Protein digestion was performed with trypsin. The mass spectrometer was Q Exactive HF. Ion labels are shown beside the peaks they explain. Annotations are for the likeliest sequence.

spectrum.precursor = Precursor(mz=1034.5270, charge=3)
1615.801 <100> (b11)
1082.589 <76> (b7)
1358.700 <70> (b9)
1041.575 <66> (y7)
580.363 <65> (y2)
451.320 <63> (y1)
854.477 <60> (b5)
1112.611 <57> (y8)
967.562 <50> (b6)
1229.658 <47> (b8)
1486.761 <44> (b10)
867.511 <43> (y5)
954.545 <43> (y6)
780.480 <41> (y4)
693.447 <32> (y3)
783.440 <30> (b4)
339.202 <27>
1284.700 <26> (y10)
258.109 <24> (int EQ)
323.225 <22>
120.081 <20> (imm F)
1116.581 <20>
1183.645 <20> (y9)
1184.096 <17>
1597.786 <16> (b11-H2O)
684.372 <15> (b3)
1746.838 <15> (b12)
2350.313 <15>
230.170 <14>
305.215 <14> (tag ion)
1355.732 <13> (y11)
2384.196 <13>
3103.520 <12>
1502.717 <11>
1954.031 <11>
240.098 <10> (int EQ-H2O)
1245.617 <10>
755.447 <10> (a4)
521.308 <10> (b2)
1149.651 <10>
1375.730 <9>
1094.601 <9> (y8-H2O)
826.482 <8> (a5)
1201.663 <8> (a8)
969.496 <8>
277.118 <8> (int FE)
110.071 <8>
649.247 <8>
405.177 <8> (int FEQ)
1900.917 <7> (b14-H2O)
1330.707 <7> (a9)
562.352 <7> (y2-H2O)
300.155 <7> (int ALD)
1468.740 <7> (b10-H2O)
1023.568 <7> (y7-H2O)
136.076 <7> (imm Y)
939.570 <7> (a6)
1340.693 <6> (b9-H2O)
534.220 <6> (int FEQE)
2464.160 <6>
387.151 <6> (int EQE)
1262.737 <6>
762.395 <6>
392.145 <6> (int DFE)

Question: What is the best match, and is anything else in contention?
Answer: [TMTpro]-LCYVALDFEQEMATAASSSSLEK[TMTpro]
Probability correct: 0.99
Could also be: none close

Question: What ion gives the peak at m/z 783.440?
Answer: That peak, m/z 783.440, is b4: the first 4 residues (LCYV), charge 1+.

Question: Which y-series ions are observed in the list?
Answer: y1, y2, y3, y4, y5, y6, y7, y8, y9, y10 and y11.